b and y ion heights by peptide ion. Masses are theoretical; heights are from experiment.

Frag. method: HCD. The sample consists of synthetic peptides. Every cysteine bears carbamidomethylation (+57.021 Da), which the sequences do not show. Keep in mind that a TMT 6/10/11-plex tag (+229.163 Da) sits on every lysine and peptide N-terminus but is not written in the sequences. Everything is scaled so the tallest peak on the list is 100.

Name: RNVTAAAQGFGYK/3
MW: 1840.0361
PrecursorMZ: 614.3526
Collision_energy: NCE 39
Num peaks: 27
250.6608 6 b2++
270.1732 3 y2++
300.1950 3 b3++
350.7188 15 b4++
376.2757 77 y1
386.2374 38 b5++
421.7559 72 b6++
457.2745 42 b7++
500.3142 3 b2
521.3038 45 b8++
539.3391 31 y2
549.8145 49 b9++
596.3605 100 y3
599.3827 3 b3
623.3487 6 b10++
651.8594 7 b11++
700.4304 5 b4
743.4290 29 y4
771.4675 13 b5
800.4504 52 y5
842.5046 30 b6
913.5417 25 b7
928.5090 8 y6
999.5461 5 y7
1041.6002 4 b8
1070.5833 9 y8
1098.6217 9 b9

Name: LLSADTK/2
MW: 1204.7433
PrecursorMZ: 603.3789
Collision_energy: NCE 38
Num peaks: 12
343.2543 81 b1
376.2757 37 y1
456.3383 41 b2
477.3234 100 y2
543.3704 23 b3
592.3503 18 y3
614.4075 12 b4
663.3875 16 y4
729.4344 54 b5
750.4195 43 y5
830.4821 6 b6
863.5035 34 y6

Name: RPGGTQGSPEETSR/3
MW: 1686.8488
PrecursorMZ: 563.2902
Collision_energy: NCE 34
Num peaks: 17
175.1190 39 y1
262.1510 8 y2
349.7110 7 b5++
359.6719 65 y6++
363.1987 40 y3
413.7403 21 b6++
442.2510 22 b7++
485.7670 73 b8++
492.2412 35 y4
598.8147 62 b10++
621.2839 11 y5
663.3360 100 b11++
713.8598 26 b12++
718.3366 89 y6
757.3759 23 b13++
805.3687 10 y7
862.3901 47 y8

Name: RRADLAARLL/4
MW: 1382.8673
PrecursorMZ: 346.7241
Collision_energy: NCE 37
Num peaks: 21
132.1019 6 y1
181.4623 11 b2+++
193.6393 2 b1++
205.1414 2 b3+++
243.4837 100 b4+++
245.1860 4 y2
271.6898 4 b2++
281.1784 2 b5+++
304.8574 5 b6+++
307.2084 5 b3++
328.7263 3 y6++
364.7219 25 b4++
386.2713 3 b1
401.2871 7 y3
421.2639 4 b5++
421.7584 2 y8++
456.7825 8 b6++
472.3242 22 y4
492.3010 7 b7++
543.3613 23 y5
656.4454 12 y6

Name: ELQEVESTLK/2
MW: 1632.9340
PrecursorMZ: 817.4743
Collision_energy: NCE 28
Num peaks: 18
359.2128 86 b1
376.2757 100 y1
472.2969 67 b2
489.3598 38 y2
590.4075 29 y3
600.3555 60 b3
677.4395 83 y4
729.3980 81 b4
806.4821 85 y5
828.4664 59 b5
905.5505 64 y6
957.5090 50 b6
1034.5931 44 y7
1044.5410 12 b7
1145.5887 18 b8
1162.6517 38 y8
1258.6729 19 b9
1275.7357 30 y9

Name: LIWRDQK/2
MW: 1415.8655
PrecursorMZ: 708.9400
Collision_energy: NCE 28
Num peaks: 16
343.2543 57 b1
376.2757 23 y1
456.3383 43 b2
457.2765 12 b5++
481.2745 9 y5++
504.3343 100 y2
521.3058 5 b6++
537.8165 9 y6++
619.3613 30 y3
642.4177 13 b3
775.4623 3 y4
798.5187 16 b4
913.5457 74 b5
961.5417 20 y5
1041.6042 9 b6
1074.6257 24 y6